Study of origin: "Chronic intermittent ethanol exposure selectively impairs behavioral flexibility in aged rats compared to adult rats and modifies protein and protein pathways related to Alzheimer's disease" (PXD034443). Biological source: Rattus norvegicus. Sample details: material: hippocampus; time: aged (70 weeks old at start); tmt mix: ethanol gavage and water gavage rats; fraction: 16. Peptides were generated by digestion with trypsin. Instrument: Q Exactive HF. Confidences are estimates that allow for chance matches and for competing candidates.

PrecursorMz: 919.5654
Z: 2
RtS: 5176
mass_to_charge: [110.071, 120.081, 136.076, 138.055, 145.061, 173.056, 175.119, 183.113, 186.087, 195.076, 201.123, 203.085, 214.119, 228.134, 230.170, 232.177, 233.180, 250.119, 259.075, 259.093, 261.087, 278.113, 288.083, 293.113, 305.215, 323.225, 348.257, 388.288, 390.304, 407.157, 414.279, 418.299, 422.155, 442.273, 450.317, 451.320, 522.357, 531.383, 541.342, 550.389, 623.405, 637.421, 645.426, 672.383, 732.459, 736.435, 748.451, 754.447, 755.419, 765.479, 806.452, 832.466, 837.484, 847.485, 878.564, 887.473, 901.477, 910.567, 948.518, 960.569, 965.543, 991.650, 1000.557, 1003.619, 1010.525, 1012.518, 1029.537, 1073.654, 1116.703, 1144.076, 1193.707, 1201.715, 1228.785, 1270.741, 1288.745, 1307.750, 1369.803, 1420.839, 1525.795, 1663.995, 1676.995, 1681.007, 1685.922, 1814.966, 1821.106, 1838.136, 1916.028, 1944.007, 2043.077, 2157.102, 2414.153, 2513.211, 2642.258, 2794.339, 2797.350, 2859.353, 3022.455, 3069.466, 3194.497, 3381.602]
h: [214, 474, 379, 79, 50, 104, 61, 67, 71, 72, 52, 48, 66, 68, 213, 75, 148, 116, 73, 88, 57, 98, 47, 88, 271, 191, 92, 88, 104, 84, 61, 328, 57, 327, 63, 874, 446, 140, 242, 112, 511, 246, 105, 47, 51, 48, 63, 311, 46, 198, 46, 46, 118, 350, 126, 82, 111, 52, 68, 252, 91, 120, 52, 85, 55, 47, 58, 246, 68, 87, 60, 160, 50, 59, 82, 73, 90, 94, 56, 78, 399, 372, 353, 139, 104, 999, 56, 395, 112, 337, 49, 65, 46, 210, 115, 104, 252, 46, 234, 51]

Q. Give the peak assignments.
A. 1838.136 -> precursor+, 451.320 -> y1+, 847.485 -> b5+, 418.299 -> b1+, 305.215 -> cleaved tag, 960.569 -> b6+, 637.421 -> y3+, 1073.654 -> b7+, 765.479 -> y4+, 1201.715 -> b8+, 531.383 -> b2+, 878.564 -> y5+, 991.650 -> y6+, 550.389 -> y2+, 645.426 -> b3+, 390.304 -> a1+, 1420.839 -> y10+, 1369.803 -> b10-H2O+, 1288.745 -> b9+, 1307.750 -> y9+, 748.451 -> y4-NH3+, 1193.707 -> y8+, 1270.741 -> b9-H2O+, 910.567 -> precursor-H2O++, 732.459 -> b4+

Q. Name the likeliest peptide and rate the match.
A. [TMTpro]-LLNSDLLQSVK[TMTpro]
Est. probability: 0.99

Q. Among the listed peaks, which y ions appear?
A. y1, y2, y3, y4, y5, y6, y8, y9 and y10.

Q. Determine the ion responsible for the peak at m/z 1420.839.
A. m/z 1420.839 corresponds to y10+, i.e. the last 10 residues (LNSDLLQSVK), charge 1+.

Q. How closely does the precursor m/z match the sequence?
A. The error is -0.4 ppm relative to the theoretical m/z of 919.5658.